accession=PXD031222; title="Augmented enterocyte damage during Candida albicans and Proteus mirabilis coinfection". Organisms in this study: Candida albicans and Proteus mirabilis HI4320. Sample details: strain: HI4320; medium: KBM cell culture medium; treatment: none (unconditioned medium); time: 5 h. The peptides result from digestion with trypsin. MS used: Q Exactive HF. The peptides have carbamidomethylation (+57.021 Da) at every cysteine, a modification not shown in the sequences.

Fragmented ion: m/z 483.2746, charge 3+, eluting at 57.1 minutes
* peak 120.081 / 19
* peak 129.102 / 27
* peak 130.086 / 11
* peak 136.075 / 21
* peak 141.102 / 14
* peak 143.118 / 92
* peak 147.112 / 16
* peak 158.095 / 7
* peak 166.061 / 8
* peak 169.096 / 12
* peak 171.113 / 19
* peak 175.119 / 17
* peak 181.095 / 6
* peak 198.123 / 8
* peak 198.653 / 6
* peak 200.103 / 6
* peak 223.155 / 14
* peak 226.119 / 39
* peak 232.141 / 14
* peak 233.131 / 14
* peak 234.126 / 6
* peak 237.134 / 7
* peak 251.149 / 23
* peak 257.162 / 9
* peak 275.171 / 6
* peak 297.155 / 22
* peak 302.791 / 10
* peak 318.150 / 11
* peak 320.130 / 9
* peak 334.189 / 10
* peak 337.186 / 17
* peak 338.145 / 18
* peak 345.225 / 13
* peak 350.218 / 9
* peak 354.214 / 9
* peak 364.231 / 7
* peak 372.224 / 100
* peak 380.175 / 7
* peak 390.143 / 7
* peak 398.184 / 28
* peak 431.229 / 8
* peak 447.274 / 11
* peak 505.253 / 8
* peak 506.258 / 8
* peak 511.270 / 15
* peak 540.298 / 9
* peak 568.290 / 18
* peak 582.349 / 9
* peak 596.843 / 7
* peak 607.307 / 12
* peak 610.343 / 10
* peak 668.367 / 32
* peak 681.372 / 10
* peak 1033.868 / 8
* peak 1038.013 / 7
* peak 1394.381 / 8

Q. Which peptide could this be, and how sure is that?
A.
- GIM[+15.9949]IHLVPAQPQK - near certain, 99%

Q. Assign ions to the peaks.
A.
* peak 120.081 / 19 [?]
* peak 129.102 / 27 [y1-H2O]
* peak 130.086 / 11 [y1-NH3]
* peak 136.075 / 21 [?]
* peak 141.102 / 14 [?]
* peak 143.118 / 92 [a2]
* peak 147.112 / 16 [y1]
* peak 158.095 / 7 [?]
* peak 166.061 / 8 [?]
* peak 169.096 / 12 [?]
* peak 171.113 / 19 [b2]
* peak 175.119 / 17 [?]
* peak 181.095 / 6 [?]
* peak 198.123 / 8 [?]
* peak 198.653 / 6 [?]
* peak 200.103 / 6 [?]
* peak 223.155 / 14 [?]
* peak 226.119 / 39 [?]
* peak 232.141 / 14 [?]
* peak 233.131 / 14 [?]
* peak 234.126 / 6 [?]
* peak 237.134 / 7 [?]
* peak 251.149 / 23 [?]
* peak 257.162 / 9 [y2-H2O]
* peak 275.171 / 6 [y2]
* peak 297.155 / 22 [PAQ internal]
* peak 302.791 / 10 [?]
* peak 318.150 / 11 [b3]
* peak 320.130 / 9 [?]
* peak 334.189 / 10 [?]
* peak 337.186 / 17 [?]
* peak 338.145 / 18 [?]
* peak 345.225 / 13 [?]
* peak 350.218 / 9 [HLV internal]
* peak 354.214 / 9 [y3-H2O]
* peak 364.231 / 7 [IHL internal]
* peak 372.224 / 100 [y3]
* peak 380.175 / 7 [?]
* peak 390.143 / 7 [?]
* peak 398.184 / 28 [M[+15.9949]IH internal]
* peak 431.229 / 8 [b4]
* peak 447.274 / 11 [HLVP internal]
* peak 505.253 / 8 [?]
* peak 506.258 / 8 [?]
* peak 511.270 / 15 [IM[+15.9949]IH internal]
* peak 540.298 / 9 [a5]
* peak 568.290 / 18 [b5]
* peak 582.349 / 9 [?]
* peak 596.843 / 7 [?]
* peak 607.307 / 12 [?]
* peak 610.343 / 10 [?]
* peak 668.367 / 32 [y6]
* peak 681.372 / 10 [b6]
* peak 1033.868 / 8 [?]
* peak 1038.013 / 7 [?]
* peak 1394.381 / 8 [?]

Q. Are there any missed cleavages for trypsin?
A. None.

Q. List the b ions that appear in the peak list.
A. b2, b3, b4, b5 and b6.